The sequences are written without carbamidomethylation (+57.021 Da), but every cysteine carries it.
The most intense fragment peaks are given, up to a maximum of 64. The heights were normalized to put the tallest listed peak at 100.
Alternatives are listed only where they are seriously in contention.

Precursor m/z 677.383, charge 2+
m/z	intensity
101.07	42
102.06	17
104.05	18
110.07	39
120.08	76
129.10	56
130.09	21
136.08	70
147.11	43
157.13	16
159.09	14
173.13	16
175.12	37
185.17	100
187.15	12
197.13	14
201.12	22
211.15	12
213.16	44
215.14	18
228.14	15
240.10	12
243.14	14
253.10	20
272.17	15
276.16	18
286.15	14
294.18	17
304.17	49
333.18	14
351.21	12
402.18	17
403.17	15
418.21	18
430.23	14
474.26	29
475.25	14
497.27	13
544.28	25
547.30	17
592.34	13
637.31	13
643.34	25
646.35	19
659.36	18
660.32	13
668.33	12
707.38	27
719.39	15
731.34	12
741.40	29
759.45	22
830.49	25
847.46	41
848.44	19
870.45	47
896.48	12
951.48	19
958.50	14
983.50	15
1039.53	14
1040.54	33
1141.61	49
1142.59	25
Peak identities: 185.17 = a2 | 120.08 = immonium F | 136.08 = immonium Y | 129.10 = y1-H2O | 1141.61 = y10 | 870.45 = y7 | 213.16 = b2 | 147.11 = y1 | 101.07 = immonium Q | 1040.54 = y9 | 707.38 = y6 | 130.09 = y1-NH3 | 294.18 = y2 | 592.34 = y5
Peptide call: LVTGLYDVQAFK [confident, 99%]
Modifications: none
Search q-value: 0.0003
From protein: Uridine 5'-monophosphate synthase (UMPS, P11172)
Species: Homo sapiens
Termini: one end was not made by the enzyme

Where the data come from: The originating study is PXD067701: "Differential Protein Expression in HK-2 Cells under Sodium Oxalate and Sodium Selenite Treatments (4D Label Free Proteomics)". Taxonomy: Homo sapiens. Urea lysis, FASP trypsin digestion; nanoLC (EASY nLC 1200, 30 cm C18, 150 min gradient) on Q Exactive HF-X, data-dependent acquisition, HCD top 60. Sample details: strain: HK-2; material: cells. Cleaved with trypsin. Frag. method: HCD.